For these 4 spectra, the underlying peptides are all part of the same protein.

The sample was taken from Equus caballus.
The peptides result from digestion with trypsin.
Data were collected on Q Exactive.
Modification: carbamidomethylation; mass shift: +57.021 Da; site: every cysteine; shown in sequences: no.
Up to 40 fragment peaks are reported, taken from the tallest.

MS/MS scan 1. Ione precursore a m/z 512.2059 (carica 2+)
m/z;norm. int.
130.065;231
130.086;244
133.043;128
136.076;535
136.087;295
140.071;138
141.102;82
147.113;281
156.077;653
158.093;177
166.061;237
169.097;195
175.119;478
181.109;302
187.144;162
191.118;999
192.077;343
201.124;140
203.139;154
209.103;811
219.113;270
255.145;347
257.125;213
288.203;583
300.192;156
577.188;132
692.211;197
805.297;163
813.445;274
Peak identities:
156.077 y1 +H
257.125 y2 +T
577.188 y4 +CC
692.211 y5 +D
805.297 y6 +L
219.113 b2 +AF
191.118 a2
133.043 imm. C(cam)
Candidates:
1. AFLDCCTH [very strong]

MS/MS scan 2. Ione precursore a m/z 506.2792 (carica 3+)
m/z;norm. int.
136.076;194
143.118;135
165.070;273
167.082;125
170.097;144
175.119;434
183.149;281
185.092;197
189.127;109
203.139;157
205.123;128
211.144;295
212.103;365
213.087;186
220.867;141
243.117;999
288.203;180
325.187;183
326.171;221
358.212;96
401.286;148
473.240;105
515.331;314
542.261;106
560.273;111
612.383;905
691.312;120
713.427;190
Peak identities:
175.119 y1 +R
288.203 y2 +L
401.286 y3 +I
515.331 y4 +N
612.383 y5 +P
713.427 y6 +T
213.087 b2 +DP
326.171 b3 +L
473.240 b4 +F
560.273 b5 +S
691.312 b6 +M
542.261 b5-H2O
185.092 a2
183.149 internal-PL-CO
211.144 internal-PL
212.103 internal-PN
325.187 internal-PNI
358.212 internal-PLF
Candidates:
1. DPLFSMITPNILR [very strong]

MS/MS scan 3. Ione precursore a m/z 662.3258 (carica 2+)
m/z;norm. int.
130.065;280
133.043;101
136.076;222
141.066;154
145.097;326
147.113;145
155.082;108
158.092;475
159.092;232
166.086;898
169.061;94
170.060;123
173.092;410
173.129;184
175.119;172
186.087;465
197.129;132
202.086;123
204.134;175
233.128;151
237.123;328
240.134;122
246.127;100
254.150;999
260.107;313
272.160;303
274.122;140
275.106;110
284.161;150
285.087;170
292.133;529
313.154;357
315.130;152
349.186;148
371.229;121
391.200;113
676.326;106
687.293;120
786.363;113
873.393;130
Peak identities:
166.086 y1 +F
237.123 y2 +A
186.087 b2 +NA
315.130 b3 +E
687.293 b6 +EKD
786.363 b7 +V
873.393 b8 +S
169.061 b2-NH3
158.092 a2
Candidates:
1. NAEEKDVSLTAF [very strong]

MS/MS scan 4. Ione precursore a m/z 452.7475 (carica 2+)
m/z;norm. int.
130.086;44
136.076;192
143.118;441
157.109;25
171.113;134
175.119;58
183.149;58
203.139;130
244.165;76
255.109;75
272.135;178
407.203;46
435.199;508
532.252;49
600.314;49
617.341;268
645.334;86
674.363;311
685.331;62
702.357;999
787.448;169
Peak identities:
203.139 y2 +LA
272.135 b2 +RD
435.199 b3 +Y
532.252 b4 +P
645.334 b5 +L
702.357 b6 +G
255.109 b2-NH3
685.331 b6-NH3
407.203 a3
617.341 a5
674.363 a6
143.118 internal-LG-CO
171.113 internal-LG
136.076 imm. Y
Candidates:
1. RDYPLGLA [very strong]

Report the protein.
Complement C3 (C3, A0A9L0RG95).